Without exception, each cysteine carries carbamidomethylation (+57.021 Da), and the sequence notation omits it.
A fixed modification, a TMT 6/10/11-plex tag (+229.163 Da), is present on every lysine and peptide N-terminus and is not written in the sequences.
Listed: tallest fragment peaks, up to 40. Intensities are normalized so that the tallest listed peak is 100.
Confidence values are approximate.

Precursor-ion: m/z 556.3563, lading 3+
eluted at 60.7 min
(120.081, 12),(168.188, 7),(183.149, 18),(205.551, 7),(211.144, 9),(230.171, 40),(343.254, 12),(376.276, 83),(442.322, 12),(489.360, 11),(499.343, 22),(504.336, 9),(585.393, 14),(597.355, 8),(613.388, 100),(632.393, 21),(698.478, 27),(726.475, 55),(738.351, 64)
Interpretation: LVGNIPLVQQK
Conf.: almost certain
Competing matches: none found
PTMs: only the fixed ones
Molecular formula: C71[13C]8H137N17[15N]2O19
Mass error: -4.6 ppm
Matched intensity: 80%
Cleavages seen: 8 of 10
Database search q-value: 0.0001
Source protein: Collagen alpha-6(VI) chain isoform X1 (LOC100535278, A0AC58H351)
Taxon: Danio rerio
Order not fixed by the main ion series: P6-V8
Peak annotations:
m/z 183.149: int IP-CO
m/z 211.144: int IP
m/z 230.171: intact tag
m/z 343.254: b1
m/z 376.276: y1
m/z 442.322: b2
m/z 499.343: b3
m/z 504.336: y2
m/z 585.393: a4
m/z 613.388: b4
m/z 632.393: y3
m/z 698.478: a5
m/z 726.475: b5

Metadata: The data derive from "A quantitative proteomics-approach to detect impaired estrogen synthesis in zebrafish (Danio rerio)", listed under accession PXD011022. The sample was prepared from Danio rerio. Recorded for this sample: material: liver; time: 21 days exposure. Enzyme used for proteolysis: trypsin. The peptides were measured on Q Exactive.